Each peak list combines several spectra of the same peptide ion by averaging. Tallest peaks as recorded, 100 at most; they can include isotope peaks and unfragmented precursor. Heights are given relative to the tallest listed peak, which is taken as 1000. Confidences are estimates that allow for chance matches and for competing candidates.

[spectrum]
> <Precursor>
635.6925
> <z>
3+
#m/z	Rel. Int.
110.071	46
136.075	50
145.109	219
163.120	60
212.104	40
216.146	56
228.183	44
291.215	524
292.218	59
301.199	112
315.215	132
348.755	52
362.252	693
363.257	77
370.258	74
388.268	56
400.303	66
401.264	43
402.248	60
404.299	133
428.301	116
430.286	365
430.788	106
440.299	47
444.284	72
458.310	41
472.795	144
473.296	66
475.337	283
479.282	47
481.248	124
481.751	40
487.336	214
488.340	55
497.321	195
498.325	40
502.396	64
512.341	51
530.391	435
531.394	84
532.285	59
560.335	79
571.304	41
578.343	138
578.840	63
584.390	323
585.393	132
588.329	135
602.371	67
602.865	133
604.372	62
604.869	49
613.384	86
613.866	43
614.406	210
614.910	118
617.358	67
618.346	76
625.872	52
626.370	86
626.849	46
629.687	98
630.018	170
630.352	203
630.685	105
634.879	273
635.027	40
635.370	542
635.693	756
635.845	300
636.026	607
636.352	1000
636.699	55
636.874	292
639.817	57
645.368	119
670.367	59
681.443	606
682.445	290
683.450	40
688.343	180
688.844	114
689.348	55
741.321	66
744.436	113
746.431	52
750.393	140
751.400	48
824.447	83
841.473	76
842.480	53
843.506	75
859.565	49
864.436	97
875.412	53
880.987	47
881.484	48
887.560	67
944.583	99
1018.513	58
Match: [+144.1021]-IK[+144.1021]PPYGPNDC[+57.0215]IAK[+144.1021] (confidence 0.99)
Intensity explained: 52%; Order taken from the database: P4-Y5, D9-C10
Assignments:
136.075 immonium Y
145.109 tag ion
212.104 int PN
291.215 y1
292.218 y1 isotope
362.252 y2
363.257 y2 isotope
370.258 int K[+144.1021]P
444.284 b5++
458.310 y3-NH3
472.795 b6++
473.296 b6++ isotope
475.337 y3
481.248 y7++
481.751 y7++ isotope
502.396 a2
530.391 b2
531.394 b2 isotope
578.343 b8++
578.840 b8++ isotope
617.358 y4-H2O
618.346 y4-NH3
626.849 b9-H2O++
629.687 p-H2O+++
630.018 p-NH3+++
630.352 p-NH3+++ isotope
630.685 p-NH3+++ 2nd isotope
635.693 p+++
636.026 p+++ isotope
636.352 p+++ 2nd isotope
639.817 y10++
688.343 y11++
688.844 y11++ isotope
689.348 y11++ 2nd isotope
750.393 y5
751.400 y5 isotope
824.447 y12++
859.565 a5
864.436 y6
887.560 b5
944.583 b6
1018.513 y8

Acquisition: Biological source: Plasmodium falciparum. The spectra were recorded with HCD fragmentation.